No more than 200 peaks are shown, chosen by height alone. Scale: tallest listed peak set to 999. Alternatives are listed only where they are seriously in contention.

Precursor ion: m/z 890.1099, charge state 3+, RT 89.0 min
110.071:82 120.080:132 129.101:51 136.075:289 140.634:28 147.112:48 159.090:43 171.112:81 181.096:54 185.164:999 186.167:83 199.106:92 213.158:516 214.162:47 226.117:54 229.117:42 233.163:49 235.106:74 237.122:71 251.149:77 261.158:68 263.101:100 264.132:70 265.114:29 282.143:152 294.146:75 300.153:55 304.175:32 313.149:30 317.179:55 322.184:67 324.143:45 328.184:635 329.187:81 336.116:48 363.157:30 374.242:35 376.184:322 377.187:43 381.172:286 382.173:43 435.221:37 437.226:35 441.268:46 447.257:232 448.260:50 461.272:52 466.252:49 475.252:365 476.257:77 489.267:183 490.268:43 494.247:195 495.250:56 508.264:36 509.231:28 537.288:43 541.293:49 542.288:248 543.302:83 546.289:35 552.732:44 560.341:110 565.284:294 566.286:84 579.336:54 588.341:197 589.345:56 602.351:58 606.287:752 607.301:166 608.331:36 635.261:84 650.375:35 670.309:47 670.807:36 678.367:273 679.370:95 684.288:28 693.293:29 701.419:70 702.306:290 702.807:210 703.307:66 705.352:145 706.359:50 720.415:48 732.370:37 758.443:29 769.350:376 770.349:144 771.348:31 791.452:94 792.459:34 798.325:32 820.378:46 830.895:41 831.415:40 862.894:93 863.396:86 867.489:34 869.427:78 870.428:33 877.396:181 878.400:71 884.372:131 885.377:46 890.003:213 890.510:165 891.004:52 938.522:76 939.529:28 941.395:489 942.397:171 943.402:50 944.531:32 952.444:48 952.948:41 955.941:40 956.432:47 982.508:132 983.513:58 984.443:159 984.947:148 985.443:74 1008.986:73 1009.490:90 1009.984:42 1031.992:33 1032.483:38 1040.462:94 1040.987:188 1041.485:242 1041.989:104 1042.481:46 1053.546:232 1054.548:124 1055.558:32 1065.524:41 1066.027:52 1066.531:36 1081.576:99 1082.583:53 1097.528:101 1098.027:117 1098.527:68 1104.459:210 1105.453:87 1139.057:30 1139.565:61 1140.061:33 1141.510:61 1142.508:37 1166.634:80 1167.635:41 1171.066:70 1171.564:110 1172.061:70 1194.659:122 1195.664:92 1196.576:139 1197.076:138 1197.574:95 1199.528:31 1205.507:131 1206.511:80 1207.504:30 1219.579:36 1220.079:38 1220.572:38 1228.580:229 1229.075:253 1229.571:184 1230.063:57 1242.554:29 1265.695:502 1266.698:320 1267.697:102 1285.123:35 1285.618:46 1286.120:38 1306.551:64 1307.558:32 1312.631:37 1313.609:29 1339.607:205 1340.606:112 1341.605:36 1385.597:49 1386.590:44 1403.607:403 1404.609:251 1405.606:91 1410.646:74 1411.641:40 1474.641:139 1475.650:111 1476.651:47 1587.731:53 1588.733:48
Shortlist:
#1 VLDFILGWHLAPTTYGDYPQSM[+15.9949]K (prob. 99%)
Modifications: oxidation on M22 | Formula: C125H182N28O35S | Precursor mass error: +1.3 ppm | Explained intensity: 82% | Backbone bonds with an ion: 21 of 22 | Residues the ladder does not order: Q20-S21
Fragment matches: 147.11: y1; 294.15: y2; 509.23: y4; 606.29: y5; 769.35: y6; 884.37: y7; 941.40: y8; 1104.46: y9; 552.73: y9++; 1205.51: y10; 1306.55: y11; 1403.61: y12; 702.31: y12++; 1474.64: y13; 1587.73: y14; 862.89: y15++; 955.94: y16++; 984.44: y17++; 1040.99: y18++; 1097.53: y19++; 1171.07: y20++; 1228.58: y21++; 1285.12: y22++; 213.16: b2; 328.18: b3; 475.25: b4; 588.34: b5; 701.42: b6; 758.44: b7; 1081.58: b9; 541.29: b9++; 1194.66: b10; 1265.70: b11; 129.10: y1-H2O; 317.18: y3-CH4SO; 542.29: y5-CH4SO; 705.35: y6-CH4SO; 820.38: y7-CH4SO; 877.40: y8-CH4SO; 1040.46: y9-CH4SO; 1141.51: y10-CH4SO; 1242.55: y11-CH4SO; 1339.61: y12-CH4SO; 1385.60: y12-H2O; 670.31: y12-CH4SO++; 1410.65: y13-CH4SO; 830.90: y15-CH4SO++; 952.44: y17-CH4SO++; 1008.99: y18-CH4SO++; 1065.52: y19-CH4SO++; 1139.06: y20-CH4SO++; 1196.58: y21-CH4SO++; 1219.58: y21-H2O++; 185.16: a2; 447.26: a4; 560.34: a5; 171.11: LG internal; 181.10: PT-H2O internal; 199.11: PT internal; 226.12: PQ internal; 229.12: LD internal; 233.16: FI-CO internal; 235.11: DF-CO internal; 237.12: TY-CO internal; 251.15: HL internal; 261.16: FI internal; 263.10: DF internal; 265.11: TY internal; 282.14: PTT-H2O internal; 300.15: PTT internal; 313.15: PQS internal; 322.18: HLA internal; 324.14: WH internal; 336.12: YGD internal; 374.24: FIL internal; 376.18: LDF internal; 437.23: WHL internal; 489.27: LDFI internal; 494.25: LGWH internal; 508.26: WHLA internal; 635.26: PTTYGD internal; 110.07: imm(H); 120.08: imm(F); 136.08: imm(Y); 159.09: imm(W); 186.17: a2 M+1; 214.16: b2 M+1; 329.19: b3 M+1; 377.19: LDF internal M+1; 448.26: a4 M+1; 476.26: b4 M+1; 490.27: LDFI internal M+1; 495.25: LGWH internal M+1; 589.35: b5 M+1; 670.81: y12-CH4SO++ M+1; 702.81: y12++ M+1; 703.31: y12++ M+2; 706.36: y6-CH4SO M+1; 770.35: y6 M+1; 771.35: y6 M+2; 863.40: y15++ M+1; 878.40: y8-CH4SO M+1; 885.38: y7 M+1; 942.40: y8 M+1; 943.40: y8 M+2; 952.95: y17-CH4SO++ M+1; 984.95: y17++ M+1; 985.44: y17++ M+2; 1009.49: y18-CH4SO++ M+1; 1009.98: y18-CH4SO++ M+2; 1041.49: y18++ M+1; 1041.99: y18++ M+2; 1066.03: y19-CH4SO++ M+1; 1066.53: y19-CH4SO++ M+2; 1082.58: b9 M+1; 1098.03: y19++ M+1; 1098.53: y19++ M+2; 1105.45: y9 M+1; 1139.57: y20-CH4SO++ M+1; 1140.06: y20-CH4SO++ M+2; 1142.51: y10-CH4SO M+1; 1171.56: y20++ M+1; 1172.06: y20++ M+2; 1195.66: b10 M+1; 1197.08: y21-CH4SO++ M+1; 1197.57: y21-CH4SO++ M+2; 1206.51: y10 M+1; 1220.08: y21-H2O++ M+1; 1220.57: y21-H2O++ M+2; 1229.08: y21++ M+1; 1229.57: y21++ M+2; 1230.06: y21++ M+3; 1266.70: b11 M+1; 1267.70: b11 M+2; 1285.62: y22++ M+1; 1286.12: y22++ M+2; 1307.56: y11 M+1; 1340.61: y12-CH4SO M+1; 1341.61: y12-CH4SO M+2; 1386.59: y12-H2O M+1; 1404.61: y12 M+1; 1405.61: y12 M+2; 1411.64: y13-CH4SO M+1; 1475.65: y13 M+1; 1476.65: y13 M+2; 1588.73: y14 M+1

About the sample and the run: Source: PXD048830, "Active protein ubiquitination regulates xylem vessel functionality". The sample originates from Arabidopsis thaliana. Urea lysis, filter-aided trypsin digestion, K-ε-GG immunoaffinity enrichment of ubiquitinated peptides, label-free; EASY-nLC 1200 C18 115 min gradient, Q Exactive Plus, data-dependent TOP15. The digesting enzyme was trypsin. For these measurements the instrument was Q Exactive Plus and fragmentation was done by HCD.